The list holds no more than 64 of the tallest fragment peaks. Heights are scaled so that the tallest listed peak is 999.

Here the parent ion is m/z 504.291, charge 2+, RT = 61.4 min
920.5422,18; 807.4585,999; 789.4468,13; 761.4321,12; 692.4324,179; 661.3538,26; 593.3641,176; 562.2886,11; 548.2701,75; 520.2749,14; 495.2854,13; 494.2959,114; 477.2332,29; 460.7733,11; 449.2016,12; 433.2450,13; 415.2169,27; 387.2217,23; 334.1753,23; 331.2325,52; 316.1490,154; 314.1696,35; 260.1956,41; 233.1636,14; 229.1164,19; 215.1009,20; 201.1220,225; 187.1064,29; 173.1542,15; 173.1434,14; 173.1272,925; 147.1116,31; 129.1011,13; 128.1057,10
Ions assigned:
| m/z | ion |
|---|---|
| 807.4585 | y7 |
| 173.1272 | a2 |
| 201.1220 | b2 |
| 692.4324 | y6 |
| 593.3641 | y5 |
| 316.1490 | b3 |
| 494.2959 | y4 |
| 331.2325 | y3 |
| 260.1956 | y2 |
| 314.1696 | internal DVV |
| 147.1116 | y1 |
| 477.2332 | internal DVVY |
| 187.1064 | internal DV-CO |
| 415.2169 | b4 |
| 334.1753 | internal VYA |
| 387.2217 | a4 |
| 215.1009 | internal DV |
| 229.1164 | internal LD |
| 920.5422 | y8 |
| 129.1011 | y1-H2O |
| 789.4468 | y7-H2O |
| 433.2450 | internal VVYA |
| 495.2854 | prec-H2O^2+ |
| 460.7733 | y8^2+ |
Possible sequences: {"SLDVVYALK": 0.99}
Matched intensity: 94% | Measured neutral mass: 1006.567 Da

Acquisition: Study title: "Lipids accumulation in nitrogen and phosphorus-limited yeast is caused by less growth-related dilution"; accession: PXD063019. Organisms in this study: Yarrowia lipolytica and Rhodotorula toruloides. Experimental condition: strain: IFO0880; material: cells; method: label-free data-dependent acquisition, Orbitrap Fusion Lumos. Digestion enzyme: trypsin. Acquired with HCD fragmentation.